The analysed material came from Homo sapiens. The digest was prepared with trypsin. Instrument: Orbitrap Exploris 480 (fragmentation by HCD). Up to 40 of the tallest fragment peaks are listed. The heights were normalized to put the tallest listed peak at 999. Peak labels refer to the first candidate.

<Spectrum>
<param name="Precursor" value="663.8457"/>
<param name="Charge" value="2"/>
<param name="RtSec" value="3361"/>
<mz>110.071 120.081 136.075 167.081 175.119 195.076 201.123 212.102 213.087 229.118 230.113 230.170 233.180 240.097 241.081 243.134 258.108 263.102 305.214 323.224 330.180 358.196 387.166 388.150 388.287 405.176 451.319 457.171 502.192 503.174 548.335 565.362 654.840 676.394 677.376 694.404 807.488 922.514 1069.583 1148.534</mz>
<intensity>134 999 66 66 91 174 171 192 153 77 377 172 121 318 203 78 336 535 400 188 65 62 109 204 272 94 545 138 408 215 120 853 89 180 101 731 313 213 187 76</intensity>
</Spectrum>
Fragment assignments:
ion	m/z
y(1)	451.32
y(2)	565.36
y(3)	694.40
y(4)	807.49
y(5)	922.51
y(6)	1069.58
b(2)	258.11
b(3)	405.18
y(2)-NH3	548.34
y(3)-H2O	676.39
y(3)-NH3	677.38
b(2)-H2O	240.10
b(2)-NH3	241.08
b(3)-H2O	387.17
b(3)-NH3	388.15
b(4)-H2O	502.19
b(4)-NH3	503.17
a(2)	230.11
precursor-H2O 2+	654.84
int DL-CO	201.12
int DL	229.12
int LE	243.13
int FD	263.10
immonium F	120.08
whole tag	305.21
Peptide call: QEFDLENK[TMTpro] (0.99)
Modified residues: a TMTpro tag on K8; Chemical formula: C52[13C]7H92N12[15N]2O20; Theoretical neutral mass: 1325.6788 Da; Explained intensity: 80%; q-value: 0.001; Organism: Homo sapiens; Observed mass: 1325.677 Da; Residues the ladder does not order: Q1-E2